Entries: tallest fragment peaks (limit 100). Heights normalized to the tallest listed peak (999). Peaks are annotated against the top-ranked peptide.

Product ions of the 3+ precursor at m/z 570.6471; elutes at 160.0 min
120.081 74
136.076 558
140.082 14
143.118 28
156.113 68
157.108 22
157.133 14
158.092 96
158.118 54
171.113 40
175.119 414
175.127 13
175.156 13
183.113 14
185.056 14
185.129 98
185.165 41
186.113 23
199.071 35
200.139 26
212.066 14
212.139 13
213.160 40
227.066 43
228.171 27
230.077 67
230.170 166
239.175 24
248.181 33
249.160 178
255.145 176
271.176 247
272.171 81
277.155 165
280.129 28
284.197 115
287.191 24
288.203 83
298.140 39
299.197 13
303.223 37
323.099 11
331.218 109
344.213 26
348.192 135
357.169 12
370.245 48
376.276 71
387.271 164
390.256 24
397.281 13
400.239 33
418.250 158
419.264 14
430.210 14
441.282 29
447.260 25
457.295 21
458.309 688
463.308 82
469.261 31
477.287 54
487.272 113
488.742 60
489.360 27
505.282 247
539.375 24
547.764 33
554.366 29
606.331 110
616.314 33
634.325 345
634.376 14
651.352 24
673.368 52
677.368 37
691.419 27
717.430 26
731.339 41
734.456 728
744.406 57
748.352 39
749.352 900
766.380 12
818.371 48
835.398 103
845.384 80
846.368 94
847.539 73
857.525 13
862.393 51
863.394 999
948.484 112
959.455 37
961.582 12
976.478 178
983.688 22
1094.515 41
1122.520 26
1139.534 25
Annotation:
  136.076 Imm-Y
  143.118 int(AV-CO)
  157.108 y1-H2O
  157.133 int(LA-CO)
  158.092 y1-NH3
  171.113 int(AV)
  175.119 y1
  185.129 int(LA)
  185.165 int(VL-CO)
  213.160 int(VL)
  230.077 int(DN)
  230.170 intact tag
  249.160 int(LY-CO)
  271.176 y2-NH3
  277.155 int(LY)
  284.197 int(LAV)
  288.203 y2
  303.223 a1
  331.218 b1
  348.192 int(YLA)
  370.245 y3-NH3
  387.271 y3
  390.256 a2
  397.281 int(LAVL)
  400.239 b2-H2O
  418.250 b2
  441.282 y4-NH3
  447.260 int(YLAV)
  458.309 y4
  477.287 a3
  487.272 b3-H2O
  505.282 b3
  554.366 y5-NH3
  606.331 a4
  616.314 b4-H2O
  634.325 b4
  717.430 y6-NH3
  731.339 b5-H2O
  734.456 y6
  749.352 b5
  835.398 a6
  845.384 b6-H2O
  846.368 b6-NH3
  847.539 y7
  863.394 b6
  948.484 a7
  959.455 b7-NH3
  961.582 y8
  976.478 b7
  1122.520 b8-NH3
  1139.534 b8
Top hit: (+229.16)-TSSEDNLYLAVLR - secure, 99%
Mods: a TMT 6/10/11-plex tag on the N-terminus; Bond coverage: 12 of 12; Order taken from the database: none

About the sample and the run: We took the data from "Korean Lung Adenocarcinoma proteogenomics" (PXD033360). Sample organism: Homo sapiens. Sample conditions: material: lung tissue; clinical group: never-smoker lung adenocarcinoma without EGFR or ALK alteration; extract: tryptic peptides, high-pH reversed-phase fraction, global proteome; fraction: 14. Protein cleavage by trypsin. Run on Q Exactive, fragmented with HCD.